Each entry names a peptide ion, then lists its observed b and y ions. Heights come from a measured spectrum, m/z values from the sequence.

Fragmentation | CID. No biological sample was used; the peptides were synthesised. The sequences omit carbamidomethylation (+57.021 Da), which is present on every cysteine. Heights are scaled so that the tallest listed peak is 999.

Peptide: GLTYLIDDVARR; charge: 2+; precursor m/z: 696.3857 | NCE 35
[272.160,60] [b3]
[402.257,40] [y3]
[422.735,40] [y7 2+]
[435.224,80] [b4]
[479.277,60] [y8 2+]
[501.326,649] [y4]
[548.308,220] [b5]
[560.809,100] [y9 2+]
[609.330,40] [b11 2+]
[611.333,180] [y10 2+]
[616.353,999] [y5]
[661.392,220] [b6]
[667.875,80] [y11 2+]
[731.379,80] [y6]
[776.419,180] [b7]
[844.464,70] [y7]
[891.446,110] [b8]
[957.548,30] [y8]
[990.514,20] [b9]
[1061.551,30] [b10]
[1217.652,230] [b11]

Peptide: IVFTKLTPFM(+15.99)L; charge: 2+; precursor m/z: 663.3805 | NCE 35
[213.160,50] [b2]
[279.137,40] [y2]
[295.189,10] [b5 2+]
[360.228,20] [b3]
[426.206,20] [y3]
[450.781,20] [b8 2+]
[461.276,40] [b4]
[483.770,20] [y8 2+]
[523.258,999] [y4]
[524.315,350] [b9 2+]
[557.304,230] [y9 2+]
[589.371,190] [b5]
[597.833,250] [b10 2+]
[606.839,40] [y10 2+]
[624.306,220] [y5]
[702.455,160] [b6]
[737.390,60] [y6]
[803.503,989] [b7]
[865.485,50] [y7]
[900.555,20] [b8]
[966.533,70] [y8]
[1047.624,70] [b9]
[1113.601,310] [y9]

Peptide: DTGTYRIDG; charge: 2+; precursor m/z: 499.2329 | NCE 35
[191.066,120] [y2]
[217.082,340] [b2]
[274.103,20] [b3]
[304.150,80] [y3]
[312.161,20] [y5 2+]
[347.661,30] [b6 2+]
[362.685,30] [y6 2+]
[375.151,340] [b4]
[391.196,130] [y7 2+]
[404.203,50] [b7 2+]
[441.719,170] [y8 2+]
[460.251,200] [y4]
[461.717,679] [b8 2+]
[538.214,50] [b5]
[623.315,779] [y5]
[694.315,160] [b6]
[724.362,170] [y6]
[781.384,999] [y7]
[807.400,350] [b7]

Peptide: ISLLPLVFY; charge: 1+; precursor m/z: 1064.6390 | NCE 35
[329.150,20] [y2]
[427.292,30] [b4]
[428.218,30] [y3]
[524.344,60] [b5]
[637.428,130] [b6]
[638.355,999] [y5]
[736.497,799] [b7]
[751.439,160] [y6]
[864.523,40] [y7]
[883.565,529] [b8]

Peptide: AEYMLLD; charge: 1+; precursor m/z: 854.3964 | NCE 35
[364.150,40] [b3]
[491.253,20] [y4]
[495.191,60] [b4]
[608.275,360] [b5]
[654.317,40] [y5]
[721.359,999] [b6]
[783.359,30] [y6]

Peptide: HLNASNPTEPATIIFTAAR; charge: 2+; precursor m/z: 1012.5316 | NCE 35
[365.193,36] [b3]
[418.241,36] [y4]
[436.230,96] [b4]
[523.262,72] [b5]
[531.254,24] [b10 2+]
[565.309,72] [y5]
[566.773,48] [b11 2+]
[637.305,361] [b6]
[678.393,120] [y6]
[694.383,24] [y13 2+]
[734.358,24] [b7]
[751.404,36] [y14 2+]
[791.477,72] [y7]
[803.915,12] [b15 2+]
[830.439,24] [y16 2+]
[835.406,48] [b8]
[887.460,48] [y17 2+]
[889.957,12] [b17 2+]
[892.525,60] [y8]
[944.002,24] [y18 2+]
[963.562,48] [y9]
[964.448,530] [b9]
[1060.615,999] [y10]
[1061.501,770] [b10]
[1132.538,24] [b11]
[1189.658,120] [y11]
[1233.586,24] [b12]
[1290.705,60] [y12]
[1346.670,60] [b13]
[1387.758,999] [y13]
[1459.754,36] [b14]
[1501.801,180] [y14]
[1588.833,144] [y15]
[1606.822,12] [b15]
[1659.870,108] [y16]
[1707.870,36] [b16]
[1773.913,180] [y17]

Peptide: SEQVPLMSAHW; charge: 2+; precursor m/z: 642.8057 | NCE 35
[205.097,40] [y1]
[217.082,40] [b2]
[316.136,10] [y5 2+]
[342.156,30] [y2]
[345.140,200] [b3]
[413.193,40] [y3]
[421.205,50] [y7 2+]
[444.209,450] [b4]
[470.739,30] [y8 2+]
[500.225,130] [y4]
[534.768,140] [y9 2+]
[540.761,240] [b10 2+]
[541.262,40] [b5]
[599.290,20] [y10 2+]
[631.266,60] [y5]
[654.346,20] [b6]
[744.350,20] [y6]
[785.386,90] [b7]
[841.403,999] [y7]
[872.418,20] [b8]
[940.471,120] [y8]
[943.455,20] [b9]
[1068.530,50] [y9]
[1080.514,60] [b10]

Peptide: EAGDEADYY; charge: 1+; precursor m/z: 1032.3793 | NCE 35
[373.135,30] [b4]
[502.178,30] [b5]
[531.209,10] [y4]
[573.215,60] [b6]
[660.251,20] [y5]
[688.242,210] [b7]
[832.300,50] [y7]
[851.305,999] [b8]

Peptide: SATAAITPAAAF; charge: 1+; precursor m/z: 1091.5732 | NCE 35
[476.250,400] [y5]
[515.282,50] [b6]
[577.298,350] [y6]
[616.330,210] [b7]
[690.382,50] [y7]
[713.383,30] [b8]
[761.419,30] [y8]
[784.420,120] [b9]
[832.456,20] [y9]
[855.457,569] [b10]
[926.494,999] [b11]
[933.504,50] [y10]
[1004.541,10] [y11]

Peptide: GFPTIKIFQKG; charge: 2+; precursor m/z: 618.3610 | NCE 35
[204.134,10] [y2]
[479.261,220] [y4]
[516.282,999] [b5]
[580.845,20] [b10 2+]
[589.850,60] [y10 2+]
[592.345,40] [y5]
[720.440,60] [y6]
[757.461,20] [b7]
[833.524,30] [y7]
[904.529,20] [b8]
[934.572,30] [y8]
[1031.625,70] [y9]
[1032.588,80] [b9]

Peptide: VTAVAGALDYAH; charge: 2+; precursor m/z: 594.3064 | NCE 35
[201.123,30] [b2]
[227.114,30] [y2]
[272.160,90] [b3]
[371.229,150] [b4]
[390.177,80] [y3]
[409.196,20] [y8 2+]
[442.266,280] [b5]
[494.248,90] [y10 2+]
[499.287,70] [b6]
[505.204,260] [y4]
[544.772,40] [y11 2+]
[570.325,140] [b7]
[618.288,260] [y5]
[683.409,180] [b8]
[689.325,150] [y6]
[746.347,999] [y7]
[798.436,70] [b9]
[817.384,699] [y8]
[916.452,140] [y9]
[961.499,10] [b10]
[987.489,210] [y10]
[1032.536,20] [b11]
[1088.537,10] [y11]

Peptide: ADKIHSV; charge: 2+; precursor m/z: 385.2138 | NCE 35
[118.086,45] [y1]
[187.071,268] [b2]
[205.118,522] [y2]
[283.158,507] [b5 2+]
[292.182,879] [y5 2+]
[315.166,45] [b3]
[326.674,999] [b6 2+]
[342.177,268] [y3]
[349.695,343] [y6 2+]
[428.250,134] [b4]
[455.261,253] [y4]
[565.309,745] [b5]
[583.356,373] [y5]
[652.341,89] [b6]
[698.383,60] [y6]

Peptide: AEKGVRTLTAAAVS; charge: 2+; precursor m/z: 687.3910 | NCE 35
[485.272,40] [b5]
[514.298,30] [b10 2+]
[549.817,90] [b11 2+]
[585.336,549] [b12 2+]
[587.351,50] [y12 2+]
[632.361,20] [y7]
[634.870,999] [b13 2+]
[641.373,30] [b6]
[651.872,20] [y13 2+]
[855.505,30] [b8]
[956.552,20] [b9]
[1027.589,30] [b10]
[1045.600,20] [y11]
[1098.627,20] [b11]
[1169.664,30] [b12]

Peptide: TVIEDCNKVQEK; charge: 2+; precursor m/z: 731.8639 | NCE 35
[276.155,50] [y2]
[314.207,40] [b3]
[404.214,50] [y3]
[443.250,20] [b4]
[453.229,20] [y7 2+]
[503.282,150] [y4]
[510.743,100] [y8 2+]
[558.277,50] [b5]
[575.264,120] [y9 2+]
[631.806,999] [y10 2+]
[658.811,20] [b11 2+]
[681.340,70] [y11 2+]
[745.420,50] [y6]
[832.351,10] [b7]
[905.451,170] [y7]
[960.445,60] [b8]
[1020.478,300] [y8]
[1059.514,180] [b9]
[1149.521,240] [y9]
[1187.573,140] [b10]
[1262.604,150] [y10]
[1316.615,90] [b11]